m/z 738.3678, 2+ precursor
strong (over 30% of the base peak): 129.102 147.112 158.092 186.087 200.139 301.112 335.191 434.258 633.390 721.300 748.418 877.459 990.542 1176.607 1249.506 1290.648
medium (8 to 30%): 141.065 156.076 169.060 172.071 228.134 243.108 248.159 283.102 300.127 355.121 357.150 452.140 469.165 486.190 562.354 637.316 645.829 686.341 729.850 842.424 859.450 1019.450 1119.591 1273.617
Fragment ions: y1 at 147.112, y2 at 248.159, y3 at 335.191, y4 at 434.258, y5 at 562.354, y6 at 633.390, y7 at 748.418, y8 at 877.459, y9 at 990.542, y10 at 1119.591, y11 at 1176.607, y12 at 1290.648, y12²⁺ at 645.829, b2 at 186.087, b3 at 300.127, b4 at 357.150, b5 at 486.190, y1-H2O at 129.102, y8-H2O at 859.450, y12-NH3 at 1273.617, y12-NH3²⁺ at 637.316, b2-NH3 at 169.060, b3-NH3 at 283.102, b5-NH3 at 469.165, a2 at 158.092, p-NH3²⁺ at 729.850, internal NG at 172.071, internal AK at 200.139, internal ANG at 243.108, internal NGE at 301.112
Best match: NANGEIEDAKVSTK
Certainty: 99%
Other possibilities: none
Molecular formula: C60H102N18O25; Calculated mass: 1474.7264 Da; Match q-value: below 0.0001; Measured neutral mass: 1474.721 Da

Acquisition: Digestion protease: trypsin. Spectra were acquired by HCD fragmentation; the instrument was Orbitrap Exploris 480.